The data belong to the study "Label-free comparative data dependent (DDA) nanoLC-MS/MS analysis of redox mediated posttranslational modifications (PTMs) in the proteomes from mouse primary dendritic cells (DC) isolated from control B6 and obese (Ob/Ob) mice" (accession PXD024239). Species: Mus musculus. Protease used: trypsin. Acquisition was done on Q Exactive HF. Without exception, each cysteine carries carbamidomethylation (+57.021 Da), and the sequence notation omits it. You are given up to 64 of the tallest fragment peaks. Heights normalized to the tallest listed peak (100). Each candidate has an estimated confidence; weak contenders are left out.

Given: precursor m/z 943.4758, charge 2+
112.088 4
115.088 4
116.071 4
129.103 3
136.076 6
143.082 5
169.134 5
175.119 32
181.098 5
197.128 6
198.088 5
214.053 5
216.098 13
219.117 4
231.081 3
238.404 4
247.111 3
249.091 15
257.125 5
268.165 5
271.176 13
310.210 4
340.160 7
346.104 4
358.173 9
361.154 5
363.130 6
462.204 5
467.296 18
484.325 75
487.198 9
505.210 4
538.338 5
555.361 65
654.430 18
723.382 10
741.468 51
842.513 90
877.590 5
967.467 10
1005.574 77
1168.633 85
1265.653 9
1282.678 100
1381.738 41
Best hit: AANTM(+15.99)VNYYTSVAPVLR [99%]
Modified residues: oxidation on M5; Chemical formula: C83H132N22O26S; Precursor error: -1.8 ppm; Share of listed intensity explained: 93%; Bond coverage: 13 of 16; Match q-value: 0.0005; Measured neutral mass: 1884.937 Da; Peptide ends: one end was not made by the enzyme; Order not shown by the fragments: P14-L16
Peak labels: 112.088 (imm. R-NH3), 115.088 (a2), 136.076 (imm. Y), 143.082 (b2), 169.134 (PV-CO internal), 175.119 (y1), 197.128 (PV internal), 198.088 (NT-H2O internal), 216.098 (NT internal), 219.117 (M(+15.99)V-CO internal), 231.081 (TM(+15.99)-H2O internal), 247.111 (M(+15.99)V internal), 249.091 (TM(+15.99) internal), 257.125 (b3), 268.165 (VAP internal), 271.176 (y2-NH3), 340.160 (b4-H2O), 358.173 (b4), 361.154 (M(+15.99)VN internal), 462.204 (NTM(+15.99)V internal), 467.296 (y4-NH3), 484.325 (y4), 487.198 (b5-H2O), 505.210 (b5), 538.338 (y5-NH3), 555.361 (y5), 654.430 (y6), 741.468 (y7), 842.513 (y8), 1005.574 (y9), 1168.633 (y10), 1265.653 (y11-NH3), 1282.678 (y11), 1381.738 (y12)